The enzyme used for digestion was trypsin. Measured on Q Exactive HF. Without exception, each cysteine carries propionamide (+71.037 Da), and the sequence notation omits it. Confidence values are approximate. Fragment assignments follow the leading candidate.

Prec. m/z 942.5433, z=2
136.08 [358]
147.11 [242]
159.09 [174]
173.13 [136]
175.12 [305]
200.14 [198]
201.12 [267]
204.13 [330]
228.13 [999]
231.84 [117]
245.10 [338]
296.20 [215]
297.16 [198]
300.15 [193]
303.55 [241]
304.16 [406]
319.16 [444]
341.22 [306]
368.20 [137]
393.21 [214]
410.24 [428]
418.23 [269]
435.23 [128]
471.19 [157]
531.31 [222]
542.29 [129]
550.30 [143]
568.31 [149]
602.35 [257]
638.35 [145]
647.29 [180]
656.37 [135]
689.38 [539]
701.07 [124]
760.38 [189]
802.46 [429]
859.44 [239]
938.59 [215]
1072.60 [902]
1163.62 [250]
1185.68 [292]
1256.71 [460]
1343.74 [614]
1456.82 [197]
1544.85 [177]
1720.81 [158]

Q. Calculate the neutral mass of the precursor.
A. 1883.072 Da, the result of (m/z minus 1.00728) times 2.

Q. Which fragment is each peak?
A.
147.11,y1 +K
204.13,y2 +G
319.16,y3 +D
418.23,y4 +V
531.31,y5 +L
602.35,y6 +A
689.38,y7 +S
802.46,y8 +I
1072.60,y11 +GNV
1185.68,y12 +L
1256.71,y13 +A
1343.74,y14 +S
1456.82,y15 +L
228.13,b2 +IN
341.22,b3 +L
410.24,b4-H2O
200.14,a2
173.13,int LS-CO
201.12,int LS

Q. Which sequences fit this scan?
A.
1. INLSLSALGNVISALVDGK - confident, 99%

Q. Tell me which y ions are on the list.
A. y1, y2, y3, y4, y5, y6, y7, y8, y11, y12, y13, y14 and y15.

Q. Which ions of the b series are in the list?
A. b2 and b3.